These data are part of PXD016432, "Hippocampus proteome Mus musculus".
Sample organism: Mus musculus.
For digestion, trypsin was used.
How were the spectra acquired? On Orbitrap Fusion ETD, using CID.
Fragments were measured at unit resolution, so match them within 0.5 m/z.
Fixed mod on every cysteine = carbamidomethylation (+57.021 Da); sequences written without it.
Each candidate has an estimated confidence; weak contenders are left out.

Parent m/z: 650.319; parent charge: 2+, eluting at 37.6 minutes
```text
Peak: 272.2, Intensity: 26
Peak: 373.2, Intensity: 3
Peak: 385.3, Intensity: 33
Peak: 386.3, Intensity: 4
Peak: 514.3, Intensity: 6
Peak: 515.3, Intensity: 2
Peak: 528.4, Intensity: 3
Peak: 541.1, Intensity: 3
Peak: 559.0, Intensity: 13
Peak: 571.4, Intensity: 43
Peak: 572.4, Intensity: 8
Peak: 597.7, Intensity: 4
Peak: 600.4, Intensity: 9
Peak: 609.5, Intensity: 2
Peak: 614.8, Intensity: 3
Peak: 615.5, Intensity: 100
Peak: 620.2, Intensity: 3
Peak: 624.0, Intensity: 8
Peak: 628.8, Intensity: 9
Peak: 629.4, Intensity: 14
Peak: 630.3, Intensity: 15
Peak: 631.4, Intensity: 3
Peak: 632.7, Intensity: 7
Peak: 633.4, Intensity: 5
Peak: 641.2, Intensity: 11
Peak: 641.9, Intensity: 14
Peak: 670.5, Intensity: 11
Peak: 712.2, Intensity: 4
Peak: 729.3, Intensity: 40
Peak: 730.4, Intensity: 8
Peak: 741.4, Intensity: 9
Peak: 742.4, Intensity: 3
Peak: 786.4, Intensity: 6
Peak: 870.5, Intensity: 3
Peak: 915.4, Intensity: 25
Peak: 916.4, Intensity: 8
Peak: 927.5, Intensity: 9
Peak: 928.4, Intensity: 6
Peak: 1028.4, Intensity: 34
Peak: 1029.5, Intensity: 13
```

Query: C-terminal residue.
Arginine (R)

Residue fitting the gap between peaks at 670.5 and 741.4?
Measured gap 70.9 versus residue mass 71.0: a match to alanine (A).

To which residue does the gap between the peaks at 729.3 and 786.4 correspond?
The gap equals 57.1 and corresponds to glycine (G), which has a residue mass of 57.0.

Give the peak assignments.
y2 at 272.2, b4 at 373.2, y3 at 385.3, y3 13C at 386.3, y4 at 514.3, y4 13C at 515.3, y10(2+) at 528.4, y5 at 571.4, y5 13C at 572.4, y12(2+) at 600.4, b7 at 630.3, b7 13C at 631.4, p-18(2+) at 641.2, y6 at 670.5, b8 at 729.3, b8 13C at 730.4, y7 at 741.4, y7 13C at 742.4, b9 at 786.4, y8 at 870.5, b10 at 915.4, b10 13C at 916.4, y9 at 927.5, y9 13C at 928.4, b11 at 1028.4, b11 13C at 1029.5

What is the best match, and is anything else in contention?
1) (carb)-GGSQGEAVGELPR (good)